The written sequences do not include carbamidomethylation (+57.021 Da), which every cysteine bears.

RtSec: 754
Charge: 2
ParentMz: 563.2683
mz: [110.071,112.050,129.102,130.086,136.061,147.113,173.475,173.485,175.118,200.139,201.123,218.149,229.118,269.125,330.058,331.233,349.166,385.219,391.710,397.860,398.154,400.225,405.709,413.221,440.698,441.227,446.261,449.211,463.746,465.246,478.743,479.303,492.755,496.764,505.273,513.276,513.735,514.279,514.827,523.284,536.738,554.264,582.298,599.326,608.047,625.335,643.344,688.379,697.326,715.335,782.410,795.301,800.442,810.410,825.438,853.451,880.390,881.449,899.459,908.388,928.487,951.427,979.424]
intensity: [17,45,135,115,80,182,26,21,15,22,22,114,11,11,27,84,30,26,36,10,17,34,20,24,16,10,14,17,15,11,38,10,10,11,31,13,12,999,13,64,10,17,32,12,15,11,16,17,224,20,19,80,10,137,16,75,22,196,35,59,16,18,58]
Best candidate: VERQS[Phospho]DLAK
Probability: 99%
Modified residues: phosphorylation on S5 | Formula: C43H77N14O19P | Theoretical neutral mass: 1124.5227 Da | Precursor error: -0.6 ppm | Share of listed intensity explained: 79% | Bond coverage: 8 of 8 | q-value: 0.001 | Source protein: Aspartokinase (K1I37_08885, T0BLM6) | Position in protein: 333-341 | Species: Alicyclobacillus acidoterrestris | Measured neutral mass: 1124.522 Da | Order taken from the database: none
Peak identities: y1-H2O+ at 129.102, y1-NH3+ at 130.086, y1+ at 147.113, y2-H2O+ at 200.139, a2+ at 201.123, y2+ at 218.149, b2+ at 229.118, y3+ at 331.233, b6-H3PO4++ at 349.166, b3+ at 385.219, b6++ at 398.154, y7-H3PO4++ at 400.225, b7-H3PO4++ at 405.709, y7-NH3++ at 440.698, b8-H3PO4++ at 441.227, y4+ at 446.261, y7++ at 449.211, b4+ at 513.276, y8++ at 513.735, precursor-H3PO4++ at 514.279, precursor-H2O++ at 554.264, b5-H3PO4+ at 582.298, y6-H3PO4+ at 643.344, b6-H3PO4+ at 697.326, b6+ at 795.301, b7-H3PO4+ at 810.410, y7-NH3+ at 880.390, b8-H3PO4+ at 881.449, b7+ at 908.388, y8-H3PO4+ at 928.487, a8+ at 951.427, b8+ at 979.424

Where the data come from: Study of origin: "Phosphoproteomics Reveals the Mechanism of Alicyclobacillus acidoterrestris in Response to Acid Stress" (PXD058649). The sample derives from Alicyclobacillus acidoterrestris. The sample: material: cells; medium: AAM medium. Peptides were generated by digestion with trypsin. MS/MS on Q Exactive HF, fragmentation by HCD.